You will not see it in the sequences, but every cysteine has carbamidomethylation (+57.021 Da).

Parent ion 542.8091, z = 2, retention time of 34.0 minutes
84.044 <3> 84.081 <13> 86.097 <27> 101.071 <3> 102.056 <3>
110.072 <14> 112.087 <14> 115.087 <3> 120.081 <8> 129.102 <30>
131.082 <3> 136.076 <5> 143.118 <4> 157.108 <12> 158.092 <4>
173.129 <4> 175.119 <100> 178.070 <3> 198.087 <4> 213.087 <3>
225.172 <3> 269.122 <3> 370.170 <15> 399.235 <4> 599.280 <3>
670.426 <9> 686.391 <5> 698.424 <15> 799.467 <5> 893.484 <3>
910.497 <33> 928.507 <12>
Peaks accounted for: 175.119 [y1 +R], 686.391 [y6], 928.507 [y8 +LE], 399.235 [b3 +RLE], 698.424 [b6 +VSL], 910.497 [b8 +PD], 157.108 [y1-H2O], 158.092 [y1-NH3], 370.170 [y3-NH3], 893.484 [b8-NH3], 670.426 [a6], 213.087 [internal PD], 84.044 [imm. E-H2O], 86.097 [imm. L/I], 102.056 [imm. E], 112.087 [imm. R-NH3]
Leading candidate: RLEVSLPDR (prob. 0.98)
Mods: none | Chemical formula: C46H81N15O15 | Calculated mass: 1083.6037 Da | Share of listed intensity explained: 71% | Cleavages seen: 4 of 8 | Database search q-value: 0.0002 | Order not fixed by the main ion series: L2-E3, V4-L6, P7-D8

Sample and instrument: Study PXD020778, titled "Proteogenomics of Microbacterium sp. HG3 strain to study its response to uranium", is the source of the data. This one is from Microbacterium sp. The digest was prepared with trypsin. Measured on Q Exactive HF.